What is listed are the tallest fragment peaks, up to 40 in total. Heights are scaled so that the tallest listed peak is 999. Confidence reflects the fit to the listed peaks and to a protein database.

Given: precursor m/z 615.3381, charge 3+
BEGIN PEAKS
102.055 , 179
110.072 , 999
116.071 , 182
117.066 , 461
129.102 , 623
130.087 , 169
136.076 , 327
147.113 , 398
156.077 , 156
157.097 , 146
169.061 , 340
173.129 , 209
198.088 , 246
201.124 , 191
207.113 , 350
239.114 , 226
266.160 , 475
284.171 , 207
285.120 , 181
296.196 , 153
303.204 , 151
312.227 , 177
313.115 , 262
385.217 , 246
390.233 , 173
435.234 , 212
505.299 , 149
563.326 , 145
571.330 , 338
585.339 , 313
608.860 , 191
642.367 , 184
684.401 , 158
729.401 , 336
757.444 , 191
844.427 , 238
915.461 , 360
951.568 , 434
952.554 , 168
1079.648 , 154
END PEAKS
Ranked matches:
* EGGSPSIHKGPLVTVTHK 0.99
Modified residues: none
Precursor error: -1.5 ppm
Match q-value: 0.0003
Organism: Neurospora crassa
Precursor neutral mass: 1842.992 Da
Annotation: y(1) 147.113 | y(2) 284.171 | y(3) 385.217 | y(5) 585.339 | y(6) 684.401 | y(9) 951.568 | y(10) 1079.648 | y(11)(2+) 608.860 | y(14)(2+) 757.444 | y(1)-H2O 129.102 | y(1)-NH3 130.087 | y(2)-H2O 266.160 | b(2)-H2O 169.061 | b(4)-H2O 313.115 | a(1) 102.055 | internal-PSIH 435.234 | internal-PSIHK 563.326 | imm H 110.072

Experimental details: Sample source (organism): Neurospora crassa. Sample conditions: strain: FGSC 2489; genotype: wild type; medium: Vogel's salts, pre-grown on 2% sucrose; treatment: D-galacturonic acid + L-rhamnose; dose: 1 mM each; time: 2 minute. Digestion: trypsin. MS used: Q Exactive.